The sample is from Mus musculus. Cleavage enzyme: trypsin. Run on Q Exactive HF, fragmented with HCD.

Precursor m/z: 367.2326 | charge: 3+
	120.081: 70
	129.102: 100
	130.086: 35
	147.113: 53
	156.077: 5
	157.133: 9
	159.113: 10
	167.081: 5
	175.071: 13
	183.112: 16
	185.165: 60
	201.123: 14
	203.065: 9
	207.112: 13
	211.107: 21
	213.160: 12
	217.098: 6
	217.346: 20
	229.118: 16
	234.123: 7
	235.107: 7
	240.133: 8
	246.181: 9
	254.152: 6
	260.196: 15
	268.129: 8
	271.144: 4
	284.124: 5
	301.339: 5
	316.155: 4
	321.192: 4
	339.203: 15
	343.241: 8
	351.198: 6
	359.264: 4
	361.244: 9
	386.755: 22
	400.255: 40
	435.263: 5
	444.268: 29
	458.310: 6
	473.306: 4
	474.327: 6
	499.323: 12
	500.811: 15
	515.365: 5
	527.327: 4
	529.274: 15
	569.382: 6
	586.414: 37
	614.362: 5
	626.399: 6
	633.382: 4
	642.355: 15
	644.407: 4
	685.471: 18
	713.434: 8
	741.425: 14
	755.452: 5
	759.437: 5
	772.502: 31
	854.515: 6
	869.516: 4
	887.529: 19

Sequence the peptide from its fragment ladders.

Precursor at m/z 367.2326 and 3+, hence neutral mass 1098.676 Da.

For the y series, read from the C-terminus and start from water plus a proton (19.018):
y1 147.113: +128.095 = K
y2 246.181: +99.068 = V
y3 359.264: +113.083 = L/I
y4 515.365: +156.101 = R
y6 685.471: +170.106 = a gap that may be A + V, or G + L/I (this step gives no order)
y7 772.502: +87.031 = S
y8 887.529: +115.027 = D
Whole peptide (MH+) minus the last y ion: 212.15 = a gap that may be L/I + V (this step gives no order)

b series read N-terminus first; origin at a proton (1.007):
b2 213.160: +212.153 = a gap that may be L/I + V (this step gives no order)
b 741.425: +528.265 = a gap that this step does not resolve
b 854.515: +113.090 = L/I
MH+ - H2O - last b ion: 227.16 = a gap that may be A + R, or K + V (this step gives no order)

Reading, N- to C-terminus: {212.153}DS{170.106}RLVK (unresolved stretches are given as masses). Any L could be I.

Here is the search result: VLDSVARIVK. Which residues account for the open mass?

VL accounts for the 212.153 gap (calc. 212.152).
VA accounts for the 170.106 gap (calc. 170.106).
Total: 1098.676 Da calculated, 1098.676 Da from the precursor.

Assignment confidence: high, 99%
Peak annotations: {"129.102": "y1-H2O", "130.086": "y1-NH3", "147.113": "y1", "175.071": "DS-CO internal", "185.165": "a2", "201.123": "LD-CO internal", "203.065": "DS internal", "213.160": "b2", "229.118": "LD internal", "246.181": "y2", "343.241": "y6^2", "359.264": "y3", "386.755": "y7^2", "435.263": "y8-H2O^2", "444.268": "y8^2", "500.811": "y9^2", "515.365": "y4", "569.382": "y5-NH3", "685.471": "y6", "713.434": "a7", "741.425": "b7", "772.502": "y7", "854.515": "b8", "869.516": "y8-H2O", "887.529": "y8"}